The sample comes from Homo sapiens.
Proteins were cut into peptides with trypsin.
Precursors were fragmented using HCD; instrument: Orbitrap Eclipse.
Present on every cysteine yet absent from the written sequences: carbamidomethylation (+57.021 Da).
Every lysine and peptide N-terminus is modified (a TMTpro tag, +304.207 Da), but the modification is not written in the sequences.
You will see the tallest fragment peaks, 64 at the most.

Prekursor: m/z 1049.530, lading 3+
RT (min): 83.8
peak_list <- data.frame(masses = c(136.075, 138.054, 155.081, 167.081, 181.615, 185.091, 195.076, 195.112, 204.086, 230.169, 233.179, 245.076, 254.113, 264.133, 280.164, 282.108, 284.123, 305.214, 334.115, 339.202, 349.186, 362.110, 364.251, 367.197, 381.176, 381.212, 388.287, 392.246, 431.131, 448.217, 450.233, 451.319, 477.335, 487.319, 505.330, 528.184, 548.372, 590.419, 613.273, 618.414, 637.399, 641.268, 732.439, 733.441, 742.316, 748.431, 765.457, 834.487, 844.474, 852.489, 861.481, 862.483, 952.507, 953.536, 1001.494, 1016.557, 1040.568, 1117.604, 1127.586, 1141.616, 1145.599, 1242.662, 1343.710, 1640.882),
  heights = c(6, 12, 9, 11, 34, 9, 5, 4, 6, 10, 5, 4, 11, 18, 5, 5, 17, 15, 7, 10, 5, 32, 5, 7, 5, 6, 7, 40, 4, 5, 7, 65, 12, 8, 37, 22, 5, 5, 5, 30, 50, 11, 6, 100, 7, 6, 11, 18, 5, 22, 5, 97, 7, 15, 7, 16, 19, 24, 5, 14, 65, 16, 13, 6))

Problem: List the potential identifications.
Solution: SILDEPGEPPS[Phospho]PSLTTTSTSQWK
Confidence: 95%

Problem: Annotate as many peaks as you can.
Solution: {"451.319": "y1", "637.399": "y2", "765.457": "y3", "852.489": "y4", "953.536": "y5", "1040.568": "y6", "1141.616": "y7", "1343.710": "y9", "1640.882": "y12", "1001.494": "y15^2", "392.246": "b1", "505.330": "b2", "618.414": "b3", "733.441": "b4", "862.483": "b5", "1016.557": "b7", "1145.599": "b8", "1242.662": "b9", "748.431": "y3-NH3", "952.507": "y15-H3PO4^2", "487.319": "b2-H2O", "844.474": "b5-H2O", "1127.586": "b8-H2O", "364.251": "a1", "477.335": "a2", "590.419": "a3", "834.487": "a5", "1117.604": "a8", "155.081": "int. PG", "167.081": "int. PS-H2O", "185.091": "int. PS", "195.112": "int. PP", "245.076": "int. DE", "284.123": "int. EPG", "362.110": "int. PPS[Phospho]", "381.176": "int. PGEP", "305.214": "whole tag"}

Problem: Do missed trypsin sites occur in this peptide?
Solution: No site was missed.

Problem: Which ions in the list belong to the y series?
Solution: y1, y2, y3, y4, y5, y6, y7, y9, y12 and y15.